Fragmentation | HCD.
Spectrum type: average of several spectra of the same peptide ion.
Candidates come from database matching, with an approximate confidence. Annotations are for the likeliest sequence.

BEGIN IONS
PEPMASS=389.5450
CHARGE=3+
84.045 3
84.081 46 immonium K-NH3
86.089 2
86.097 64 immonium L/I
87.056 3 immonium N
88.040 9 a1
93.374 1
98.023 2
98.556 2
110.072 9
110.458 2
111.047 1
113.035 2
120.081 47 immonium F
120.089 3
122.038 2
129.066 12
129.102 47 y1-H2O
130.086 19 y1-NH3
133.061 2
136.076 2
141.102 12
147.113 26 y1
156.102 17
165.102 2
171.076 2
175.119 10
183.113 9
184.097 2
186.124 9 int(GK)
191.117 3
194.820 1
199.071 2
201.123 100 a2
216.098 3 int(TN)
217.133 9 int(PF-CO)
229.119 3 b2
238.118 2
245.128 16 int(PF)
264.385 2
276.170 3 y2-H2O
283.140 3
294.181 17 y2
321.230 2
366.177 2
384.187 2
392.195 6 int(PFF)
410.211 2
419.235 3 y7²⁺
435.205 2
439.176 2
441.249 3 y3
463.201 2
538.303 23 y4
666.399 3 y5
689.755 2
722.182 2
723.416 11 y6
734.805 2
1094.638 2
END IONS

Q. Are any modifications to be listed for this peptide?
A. Nope.

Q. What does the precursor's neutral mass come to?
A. The neutral mass is 1165.613 Da, from (m/z − 1.00728) × 3.

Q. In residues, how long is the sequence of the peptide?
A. Residues: 10.

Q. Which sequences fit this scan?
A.
#1 DITNGKPFFK	confident

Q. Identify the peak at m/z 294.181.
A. m/z 294.181 is labelled y2, which refers to the last 2 residues (FK), charge 1+.